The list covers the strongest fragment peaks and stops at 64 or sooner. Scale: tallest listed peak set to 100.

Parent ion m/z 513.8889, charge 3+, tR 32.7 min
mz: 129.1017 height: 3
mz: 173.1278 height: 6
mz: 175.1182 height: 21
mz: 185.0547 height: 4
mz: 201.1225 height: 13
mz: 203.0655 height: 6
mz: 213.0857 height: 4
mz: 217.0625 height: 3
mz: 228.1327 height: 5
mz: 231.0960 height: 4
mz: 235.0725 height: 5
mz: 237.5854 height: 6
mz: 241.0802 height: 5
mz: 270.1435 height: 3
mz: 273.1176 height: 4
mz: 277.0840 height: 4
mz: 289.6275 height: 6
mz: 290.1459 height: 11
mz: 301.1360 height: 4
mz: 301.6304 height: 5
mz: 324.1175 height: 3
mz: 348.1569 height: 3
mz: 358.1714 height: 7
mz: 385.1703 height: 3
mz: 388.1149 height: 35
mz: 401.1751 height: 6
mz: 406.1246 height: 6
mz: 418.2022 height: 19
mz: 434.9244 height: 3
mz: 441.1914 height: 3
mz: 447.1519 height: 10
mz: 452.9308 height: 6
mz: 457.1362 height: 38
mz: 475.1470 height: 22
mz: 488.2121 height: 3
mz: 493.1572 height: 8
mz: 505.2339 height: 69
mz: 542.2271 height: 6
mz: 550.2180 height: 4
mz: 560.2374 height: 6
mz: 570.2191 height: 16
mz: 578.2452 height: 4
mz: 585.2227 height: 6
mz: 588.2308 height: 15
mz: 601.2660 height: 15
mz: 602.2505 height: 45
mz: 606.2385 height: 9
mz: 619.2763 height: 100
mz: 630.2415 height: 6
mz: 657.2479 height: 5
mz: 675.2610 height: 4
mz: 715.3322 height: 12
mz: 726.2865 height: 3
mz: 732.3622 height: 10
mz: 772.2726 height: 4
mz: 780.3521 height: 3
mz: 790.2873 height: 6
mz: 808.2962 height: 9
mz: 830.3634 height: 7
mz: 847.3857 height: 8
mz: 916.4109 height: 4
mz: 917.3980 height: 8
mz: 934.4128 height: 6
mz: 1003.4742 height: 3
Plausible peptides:
- EEM[Oxidation]SLSDLNSQDR (99%)
Modified residues: oxidation on M3; Elemental formula: C59H98N18O28S; Calculated mass: 1538.6519 Da; Matched intensity: 78%; From protein: Starch-binding domain-containing protein 1 (STBD1, O95210); Location: 185-197; Taxon: Homo sapiens; Neutral mass: 1538.645 Da
Fragment ions:
mz: 129.1017 height: 3 assignment: n/a
mz: 173.1278 height: 6 assignment: int SL-CO
mz: 175.1182 height: 21 assignment: y1
mz: 185.0547 height: 4 assignment: int SD-H2O
mz: 201.1225 height: 13 assignment: int SL
mz: 203.0655 height: 6 assignment: int SD
mz: 213.0857 height: 4 assignment: n/a
mz: 217.0625 height: 3 assignment: int M[Oxidation]S-H2O
mz: 228.1327 height: 5 assignment: int LN
mz: 231.0960 height: 4 assignment: a2
mz: 235.0725 height: 5 assignment: int M[Oxidation]S
mz: 237.5854 height: 6 assignment: n/a
mz: 241.0802 height: 5 assignment: b2-H2O
mz: 270.1435 height: 3 assignment: n/a
mz: 273.1176 height: 4 assignment: y2-NH3
mz: 277.0840 height: 4 assignment: int EM[Oxidation]
mz: 289.6275 height: 6 assignment: n/a
mz: 290.1459 height: 11 assignment: y2
mz: 301.1360 height: 4 assignment: y5-H2O++
mz: 301.6304 height: 5 assignment: y5-NH3++
mz: 324.1175 height: 3 assignment: n/a
mz: 348.1569 height: 3 assignment: int M[Oxidation]SL
mz: 358.1714 height: 7 assignment: y6-NH3++
mz: 385.1703 height: 3 assignment: n/a
mz: 388.1149 height: 35 assignment: b3-H2O
mz: 401.1751 height: 6 assignment: y3-NH3
mz: 406.1246 height: 6 assignment: b3
mz: 418.2022 height: 19 assignment: y3
mz: 434.9244 height: 3 assignment: n/a
mz: 441.1914 height: 3 assignment: n/a
mz: 447.1519 height: 10 assignment: n/a
mz: 452.9308 height: 6 assignment: n/a
mz: 457.1362 height: 38 assignment: n/a
mz: 475.1470 height: 22 assignment: b4-H2O
mz: 488.2121 height: 3 assignment: y4-NH3
mz: 493.1572 height: 8 assignment: b4
mz: 505.2339 height: 69 assignment: y4
mz: 542.2271 height: 6 assignment: n/a
mz: 550.2180 height: 4 assignment: n/a
mz: 560.2374 height: 6 assignment: n/a
mz: 570.2191 height: 16 assignment: n/a
mz: 578.2452 height: 4 assignment: a5
mz: 585.2227 height: 6 assignment: n/a
mz: 588.2308 height: 15 assignment: b5-H2O
mz: 601.2660 height: 15 assignment: y5-H2O
mz: 602.2505 height: 45 assignment: y5-NH3
mz: 606.2385 height: 9 assignment: b5
mz: 619.2763 height: 100 assignment: y5
mz: 630.2415 height: 6 assignment: n/a
mz: 657.2479 height: 5 assignment: n/a
mz: 675.2610 height: 4 assignment: b6-H2O
mz: 715.3322 height: 12 assignment: y6-NH3
mz: 726.2865 height: 3 assignment: n/a
mz: 732.3622 height: 10 assignment: y6
mz: 772.2726 height: 4 assignment: n/a
mz: 780.3521 height: 3 assignment: n/a
mz: 790.2873 height: 6 assignment: b7-H2O
mz: 808.2962 height: 9 assignment: b7
mz: 830.3634 height: 7 assignment: y7-NH3
mz: 847.3857 height: 8 assignment: y7
mz: 916.4109 height: 4 assignment: y8-H2O
mz: 917.3980 height: 8 assignment: y8-NH3
mz: 934.4128 height: 6 assignment: y8
mz: 1003.4742 height: 3 assignment: n/a

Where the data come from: The material is from Homo sapiens. The digestion used trypsin. The fragmentation method was HCD.